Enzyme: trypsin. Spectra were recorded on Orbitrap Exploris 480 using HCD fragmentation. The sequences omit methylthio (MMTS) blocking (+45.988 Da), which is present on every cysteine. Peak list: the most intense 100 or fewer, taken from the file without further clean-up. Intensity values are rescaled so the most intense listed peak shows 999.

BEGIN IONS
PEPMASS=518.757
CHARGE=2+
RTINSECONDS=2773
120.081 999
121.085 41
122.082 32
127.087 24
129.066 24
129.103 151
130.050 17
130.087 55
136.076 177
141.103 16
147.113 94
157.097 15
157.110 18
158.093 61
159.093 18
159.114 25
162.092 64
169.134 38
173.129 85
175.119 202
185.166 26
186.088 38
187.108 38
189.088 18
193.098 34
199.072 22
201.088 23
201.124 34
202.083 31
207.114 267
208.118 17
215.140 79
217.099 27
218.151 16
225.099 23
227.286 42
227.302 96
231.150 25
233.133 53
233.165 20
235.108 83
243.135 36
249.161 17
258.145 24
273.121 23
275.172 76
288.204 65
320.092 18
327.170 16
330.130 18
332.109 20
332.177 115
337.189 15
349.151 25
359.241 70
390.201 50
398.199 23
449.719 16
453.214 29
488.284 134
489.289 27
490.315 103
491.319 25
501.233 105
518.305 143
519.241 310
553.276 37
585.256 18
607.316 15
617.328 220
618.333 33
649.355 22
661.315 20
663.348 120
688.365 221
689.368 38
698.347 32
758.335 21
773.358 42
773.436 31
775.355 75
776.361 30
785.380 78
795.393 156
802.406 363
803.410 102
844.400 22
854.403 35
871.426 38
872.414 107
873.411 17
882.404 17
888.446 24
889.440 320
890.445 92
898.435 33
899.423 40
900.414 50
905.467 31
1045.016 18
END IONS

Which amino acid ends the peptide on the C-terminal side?
Arginine (R).

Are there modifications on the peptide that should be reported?
The answer is no.

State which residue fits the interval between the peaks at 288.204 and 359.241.
Gap: 71.037 | Match: alanine (A) | Residue mass: 71.037

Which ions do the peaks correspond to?
y1+ 175.119, y2+ 288.204, y3+ 359.241, y4+ 488.284, y5+ 617.328, y6+ 688.365, y7+ 802.406, y8+ 889.440, b2+ 235.108, b3+ 349.151, y1-H2O+ 157.110, y1-NH3+ 158.093, y7-NH3+ 785.380, y8-H2O+ 871.426, y8-NH3+ 872.414, b2-H2O+ 217.099, a2+ 207.114, internal NA 186.088, internal AE 201.088, internal SN 202.083, internal SNA 273.121, internal AEE 330.130, imm F 120.081, imm F isotope 121.085, a2+ isotope 208.118, y4+ isotope 489.289, y5+ isotope 618.333, y6+ isotope 689.368, y7+ isotope 803.410, y8-NH3+ isotope 873.411, y8+ isotope 890.445

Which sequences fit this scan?
- FSNAEEALR [99%]